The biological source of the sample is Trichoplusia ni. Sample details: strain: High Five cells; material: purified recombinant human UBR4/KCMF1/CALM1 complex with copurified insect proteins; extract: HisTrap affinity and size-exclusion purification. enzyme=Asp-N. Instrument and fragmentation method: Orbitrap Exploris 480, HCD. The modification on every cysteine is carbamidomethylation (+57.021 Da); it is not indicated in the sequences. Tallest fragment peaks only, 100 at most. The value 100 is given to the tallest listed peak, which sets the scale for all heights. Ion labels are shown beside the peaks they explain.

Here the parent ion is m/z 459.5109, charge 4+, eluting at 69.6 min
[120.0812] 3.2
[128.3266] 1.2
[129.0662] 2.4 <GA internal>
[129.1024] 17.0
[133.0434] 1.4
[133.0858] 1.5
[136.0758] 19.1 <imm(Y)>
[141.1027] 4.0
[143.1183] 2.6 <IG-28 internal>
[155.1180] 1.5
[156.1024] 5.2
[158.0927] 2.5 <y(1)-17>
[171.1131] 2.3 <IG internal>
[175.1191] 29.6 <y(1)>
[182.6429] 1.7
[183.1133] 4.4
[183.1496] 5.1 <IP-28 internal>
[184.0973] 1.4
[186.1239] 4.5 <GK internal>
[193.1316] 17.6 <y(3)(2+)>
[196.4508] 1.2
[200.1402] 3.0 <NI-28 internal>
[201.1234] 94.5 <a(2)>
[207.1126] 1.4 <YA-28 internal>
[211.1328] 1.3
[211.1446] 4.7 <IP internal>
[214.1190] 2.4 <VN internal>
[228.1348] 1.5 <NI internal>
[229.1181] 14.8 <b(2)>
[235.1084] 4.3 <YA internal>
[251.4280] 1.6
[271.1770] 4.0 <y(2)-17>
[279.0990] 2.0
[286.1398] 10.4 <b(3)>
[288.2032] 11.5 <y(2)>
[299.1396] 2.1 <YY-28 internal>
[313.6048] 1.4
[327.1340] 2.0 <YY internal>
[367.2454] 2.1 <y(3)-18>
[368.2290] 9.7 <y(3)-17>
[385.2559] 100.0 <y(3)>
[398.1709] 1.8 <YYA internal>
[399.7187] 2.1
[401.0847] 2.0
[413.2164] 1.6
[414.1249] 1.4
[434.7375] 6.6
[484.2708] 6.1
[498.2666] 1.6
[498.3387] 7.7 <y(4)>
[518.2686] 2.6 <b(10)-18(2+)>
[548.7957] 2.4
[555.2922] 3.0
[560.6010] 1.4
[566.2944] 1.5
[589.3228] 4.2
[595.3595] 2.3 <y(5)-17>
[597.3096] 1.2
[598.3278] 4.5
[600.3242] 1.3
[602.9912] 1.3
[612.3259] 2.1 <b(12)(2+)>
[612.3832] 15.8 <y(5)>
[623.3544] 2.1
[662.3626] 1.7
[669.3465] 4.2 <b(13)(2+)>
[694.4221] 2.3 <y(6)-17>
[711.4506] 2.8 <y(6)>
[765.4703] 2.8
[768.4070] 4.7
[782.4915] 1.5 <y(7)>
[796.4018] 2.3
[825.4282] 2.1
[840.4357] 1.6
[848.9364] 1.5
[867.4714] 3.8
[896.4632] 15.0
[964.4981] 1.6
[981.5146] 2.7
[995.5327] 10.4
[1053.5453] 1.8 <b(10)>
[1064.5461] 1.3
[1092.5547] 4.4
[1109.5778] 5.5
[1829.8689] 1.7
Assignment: DIGAGKGKYYAVNIPLR [99%]
Molecular formula: C84H135N23O23
Monoisotopic mass: 1834.0101 Da
Precursor error: +2.4 ppm
Share of listed intensity explained: 72%
Observed mass: 1834.014 Da
Order not fixed by the main ion series: D1-I2, A4-Y10